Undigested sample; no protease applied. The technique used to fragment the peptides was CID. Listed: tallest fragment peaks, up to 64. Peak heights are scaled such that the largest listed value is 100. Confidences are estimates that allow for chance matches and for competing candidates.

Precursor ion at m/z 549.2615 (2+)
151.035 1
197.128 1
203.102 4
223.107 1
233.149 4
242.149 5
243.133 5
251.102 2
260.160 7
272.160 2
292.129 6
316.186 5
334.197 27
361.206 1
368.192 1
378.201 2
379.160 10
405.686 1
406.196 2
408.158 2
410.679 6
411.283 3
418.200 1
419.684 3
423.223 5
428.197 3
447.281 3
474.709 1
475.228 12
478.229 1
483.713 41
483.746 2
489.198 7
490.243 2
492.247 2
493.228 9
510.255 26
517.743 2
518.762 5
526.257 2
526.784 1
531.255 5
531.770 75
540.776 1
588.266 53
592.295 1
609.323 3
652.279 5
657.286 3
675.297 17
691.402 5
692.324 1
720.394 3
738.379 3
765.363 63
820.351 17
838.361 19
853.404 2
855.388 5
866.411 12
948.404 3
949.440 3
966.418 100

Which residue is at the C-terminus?
L/I, leucine or isoleucine.

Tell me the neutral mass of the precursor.
1096.508 Da, obtained as 2 × (m/z − 1.00728).

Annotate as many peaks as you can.
260.160 = y2+ | 423.223 = y3+ | 510.255 = y4+ | 609.323 = y5+ | 489.198 = b4+ | 588.266 = b5+ | 675.297 = b6+ | 838.361 = b7+ | 966.418 = b8+ | 242.149 = y2-H2O+ | 243.133 = y2-NH3+ | 406.196 = y3-NH3+ | 492.247 = y4-H2O+ | 493.228 = y4-NH3+ | 592.295 = y5-NH3+ | 657.286 = b6-H2O+ | 820.351 = b7-H2O+ | 948.404 = b8-H2O+ | 223.107 = int(SY-CO) | 251.102 = int(SY) | 292.129 = int(YQ) | 379.160 = int(SYQ) | 478.229 = int(VSYQ)

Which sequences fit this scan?
  DPFEVSYQI: 98%

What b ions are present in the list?
b4, b5, b6, b7 and b8.

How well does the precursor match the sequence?
That is an error of +0.7 ppm, since the calculated m/z is 549.2611.

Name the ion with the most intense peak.
m/z 966.418 is labelled b8+, which refers to the first 8 residues (DPFEVSYQ), charge 1+.